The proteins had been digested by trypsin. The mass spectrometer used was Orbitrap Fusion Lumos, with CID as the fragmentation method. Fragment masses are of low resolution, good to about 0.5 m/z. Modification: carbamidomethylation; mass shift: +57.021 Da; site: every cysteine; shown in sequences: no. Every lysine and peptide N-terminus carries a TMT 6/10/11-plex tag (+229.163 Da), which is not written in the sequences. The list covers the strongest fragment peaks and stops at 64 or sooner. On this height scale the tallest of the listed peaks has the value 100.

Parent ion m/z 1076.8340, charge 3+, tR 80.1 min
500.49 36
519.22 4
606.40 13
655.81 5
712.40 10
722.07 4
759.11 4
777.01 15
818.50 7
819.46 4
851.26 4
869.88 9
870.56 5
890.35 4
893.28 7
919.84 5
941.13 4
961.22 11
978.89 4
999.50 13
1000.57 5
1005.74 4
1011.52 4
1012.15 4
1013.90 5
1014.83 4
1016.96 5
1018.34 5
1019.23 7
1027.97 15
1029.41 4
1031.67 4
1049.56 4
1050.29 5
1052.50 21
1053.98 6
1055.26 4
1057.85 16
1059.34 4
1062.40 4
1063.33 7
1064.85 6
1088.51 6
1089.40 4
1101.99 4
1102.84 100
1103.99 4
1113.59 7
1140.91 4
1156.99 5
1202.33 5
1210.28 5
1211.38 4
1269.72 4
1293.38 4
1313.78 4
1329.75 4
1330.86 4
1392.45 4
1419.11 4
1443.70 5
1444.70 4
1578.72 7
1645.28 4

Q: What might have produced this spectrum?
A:
1. KLPSDPDVLEGEVT(+79.97)DEDEEAEMSR	95%

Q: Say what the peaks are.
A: 500.49 [b5++], 606.40 [b7++], 712.40 [b9++], 777.01 [b10++], 851.26 [y7], 869.88 [b12++], 961.22 [b14-H3PO4++], 999.50 [b5], 1000.57 [b5 isotope], 1057.85 [y18-H2O++], 1140.91 [b17-H3PO4++], 1269.72 [b19-H3PO4++], 1293.38 [y11-H3PO4], 1578.72 [y14-H3PO4]

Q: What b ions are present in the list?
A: b5, b7, b9, b10 and b12.

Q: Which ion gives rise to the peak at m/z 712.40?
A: The peak at m/z 712.40 is the ion b9++, which here means the first 9 residues (KLPSDPDVL), charge 2+.

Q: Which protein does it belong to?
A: Inactive phospholipase C-like protein 1 (PLCL1, Q15111), residues 543 to 566.

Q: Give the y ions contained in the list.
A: y7.